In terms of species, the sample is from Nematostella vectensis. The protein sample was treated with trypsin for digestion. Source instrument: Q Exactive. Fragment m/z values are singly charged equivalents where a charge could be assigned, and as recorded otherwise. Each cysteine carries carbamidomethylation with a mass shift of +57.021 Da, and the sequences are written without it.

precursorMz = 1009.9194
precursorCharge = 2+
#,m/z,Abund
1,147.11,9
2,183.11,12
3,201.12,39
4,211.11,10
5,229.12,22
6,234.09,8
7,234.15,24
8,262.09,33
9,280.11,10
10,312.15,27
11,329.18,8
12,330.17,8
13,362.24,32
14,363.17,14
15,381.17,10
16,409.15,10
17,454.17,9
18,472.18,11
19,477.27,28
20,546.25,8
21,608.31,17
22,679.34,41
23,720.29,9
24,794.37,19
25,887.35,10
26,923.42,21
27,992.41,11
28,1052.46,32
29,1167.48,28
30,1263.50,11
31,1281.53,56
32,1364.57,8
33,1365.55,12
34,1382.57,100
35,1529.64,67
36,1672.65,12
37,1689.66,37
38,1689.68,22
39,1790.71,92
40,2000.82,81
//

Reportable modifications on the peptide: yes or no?
No, nothing to report.

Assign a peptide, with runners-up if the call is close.
  EVTCFTNDEEDAMDKSK, firm, 99%

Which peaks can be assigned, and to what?
147.11 [y1], 234.15 [y2], 362.24 [y3], 477.27 [y4], 608.31 [y5], 679.34 [y6], 794.37 [y7], 923.42 [y8], 1052.46 [y9], 1167.48 [y10], 1281.53 [y11], 1382.57 [y12], 1529.64 [y13], 1689.68 [y14], 1790.71 [y15], 229.12 [b2], 330.17 [b3], 1263.50 [y11-H2O], 1364.57 [y12-H2O], 1365.55 [y12-NH3], 1672.65 [y14-NH3], 887.35 [y15-NH3(2+)], 211.11 [b2-H2O], 312.15 [b3-H2O], 472.18 [b4-H2O], 720.29 [b6-H2O], 201.12 [a2], 234.09 [TC-CO internal], 262.09 [TC internal], 363.17 [FTN internal], 409.15 [TCF internal]

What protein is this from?
Uncharacterized protein (NEMVEDRAFT_v1g223602, A7T811), residues 73 to 89.

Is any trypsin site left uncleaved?
1; cleavage was missed after K15.